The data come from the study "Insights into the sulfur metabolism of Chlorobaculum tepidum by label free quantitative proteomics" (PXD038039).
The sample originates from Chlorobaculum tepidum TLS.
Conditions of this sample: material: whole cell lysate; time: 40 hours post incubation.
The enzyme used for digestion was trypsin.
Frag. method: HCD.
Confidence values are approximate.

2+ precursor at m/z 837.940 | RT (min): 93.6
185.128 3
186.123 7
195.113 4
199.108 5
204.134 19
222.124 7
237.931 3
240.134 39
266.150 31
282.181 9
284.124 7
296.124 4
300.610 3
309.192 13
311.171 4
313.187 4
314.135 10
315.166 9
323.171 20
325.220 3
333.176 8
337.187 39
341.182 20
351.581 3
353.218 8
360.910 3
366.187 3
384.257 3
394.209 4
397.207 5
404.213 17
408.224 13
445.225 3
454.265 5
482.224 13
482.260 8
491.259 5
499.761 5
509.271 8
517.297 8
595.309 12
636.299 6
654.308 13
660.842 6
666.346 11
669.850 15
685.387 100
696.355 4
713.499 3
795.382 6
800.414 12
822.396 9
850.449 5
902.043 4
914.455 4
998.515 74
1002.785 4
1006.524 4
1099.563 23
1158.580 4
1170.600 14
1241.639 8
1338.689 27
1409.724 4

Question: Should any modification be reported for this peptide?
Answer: No, none.

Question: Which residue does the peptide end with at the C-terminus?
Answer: Lysine, symbol K.

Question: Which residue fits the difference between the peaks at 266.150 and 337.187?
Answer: The residue mass of alanine (A) is 71.037, which matches the gap of 71.037.

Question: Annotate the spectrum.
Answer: y2 (204.134), y3 (333.176), y4 (404.213), y5 (517.297), y7 (685.387), y8 (800.414), y10 (998.515), y10²⁺ (499.761), y11 (1099.563), y12 (1170.600), y13 (1241.639), y14 (1338.689), y14²⁺ (669.850), y15 (1409.724), b3 (266.150), b4 (337.187), b13 (1158.580), y2-H2O (186.123), y3-H2O (315.166), y14-H2O²⁺ (660.842), y15-H2O²⁺ (696.355), a4 (309.192), internal AL (185.128), internal TP (199.108), internal APA (240.134), internal PAL (282.181), internal DPA (284.124), internal PTD-H2O (296.124), internal APAA (311.171), internal PTD (314.135), internal PAAT (341.182), internal PALA (353.218), internal DPAL (397.207), internal PAPAA (408.224), internal PTDPA (482.224), internal PALAE (482.260), internal PAPAAT (509.271), internal PTDPAL (595.309)

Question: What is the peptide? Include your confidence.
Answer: PAPAPAATPTDPALAEGK
Conf.: 98%

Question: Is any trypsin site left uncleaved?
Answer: No missed cleavages.

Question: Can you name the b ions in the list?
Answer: b3, b4 and b13.